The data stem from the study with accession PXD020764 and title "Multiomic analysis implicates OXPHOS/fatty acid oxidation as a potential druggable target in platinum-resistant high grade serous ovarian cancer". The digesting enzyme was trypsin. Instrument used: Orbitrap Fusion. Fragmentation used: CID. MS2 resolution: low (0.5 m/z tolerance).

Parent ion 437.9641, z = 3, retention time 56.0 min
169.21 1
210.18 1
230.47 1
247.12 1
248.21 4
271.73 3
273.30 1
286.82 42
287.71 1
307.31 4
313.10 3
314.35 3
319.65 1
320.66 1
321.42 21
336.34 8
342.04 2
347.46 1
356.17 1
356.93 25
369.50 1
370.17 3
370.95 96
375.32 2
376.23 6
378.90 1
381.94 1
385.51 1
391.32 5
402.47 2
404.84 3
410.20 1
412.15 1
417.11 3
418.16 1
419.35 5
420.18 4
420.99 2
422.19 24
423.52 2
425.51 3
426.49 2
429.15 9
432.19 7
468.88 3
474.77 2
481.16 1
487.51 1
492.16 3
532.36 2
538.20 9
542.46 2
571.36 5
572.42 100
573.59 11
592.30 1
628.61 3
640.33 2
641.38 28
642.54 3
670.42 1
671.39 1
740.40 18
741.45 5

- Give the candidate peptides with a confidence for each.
  [+229.1629]-AAK[+42.0106]VVPVK[+229.1629] (confidence 95%)

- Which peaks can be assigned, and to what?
  b3++ (271.73) | y3++ (286.82) | b4++ (321.42) | y4++ (336.34) | b5++ (370.95) | y1+ (376.23) | b6++ (419.35) | b7++ (468.88) | b3+ (542.46) | y3+ (572.42) | y3+ isotope (573.59) | b4+ (641.38) | b4+ isotope (642.54) | b5+ (740.40) | b5+ isotope (741.45)

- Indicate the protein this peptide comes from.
  Nucleolin (NCL, P19338), residues 221 to 228.

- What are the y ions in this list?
  y1, y3 and y4.

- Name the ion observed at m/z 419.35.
  m/z 419.35 is due to b6++, that is, the first 6 residues (AAKVVP), charge 2+.

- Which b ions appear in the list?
  b3, b4, b5, b6 and b7.